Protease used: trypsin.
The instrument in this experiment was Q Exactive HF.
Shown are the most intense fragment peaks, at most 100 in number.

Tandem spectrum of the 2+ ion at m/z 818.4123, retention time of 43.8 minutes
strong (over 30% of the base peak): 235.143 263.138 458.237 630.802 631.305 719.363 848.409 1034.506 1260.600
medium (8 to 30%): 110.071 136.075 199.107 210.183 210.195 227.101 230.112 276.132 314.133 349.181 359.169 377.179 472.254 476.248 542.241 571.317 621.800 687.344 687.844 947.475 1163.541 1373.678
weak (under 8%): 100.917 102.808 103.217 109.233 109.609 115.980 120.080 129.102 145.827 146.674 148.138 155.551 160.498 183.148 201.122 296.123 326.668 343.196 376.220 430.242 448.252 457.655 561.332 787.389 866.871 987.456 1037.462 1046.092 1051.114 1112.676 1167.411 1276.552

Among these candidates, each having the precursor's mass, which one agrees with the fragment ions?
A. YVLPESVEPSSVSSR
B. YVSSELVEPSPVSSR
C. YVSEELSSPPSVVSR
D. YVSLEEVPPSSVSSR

Best fit: A
Counting the matched b and y ions gives 13 for A, 5 for B, 3 for C and 6 for D.

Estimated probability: 99%
Peaks accounted for: y3 349.181, y4 448.252, y7 719.363, y8 848.409, y9 947.475, y10 1034.506, y11 1163.541, y12 1260.600, y12(2+) 630.802, y13 1373.678, y13(2+) 687.344, b2 263.138, b3 376.220, y4-H2O 430.242, y12-H2O(2+) 621.800, a2 235.143, internal PE-CO 199.107, internal PE 227.101, internal PES-H2O 296.123, internal PES 314.133, internal PESVE 542.241, imm(Y) 136.075, y12(2+) 13C 631.305, y13(2+) 13C 687.844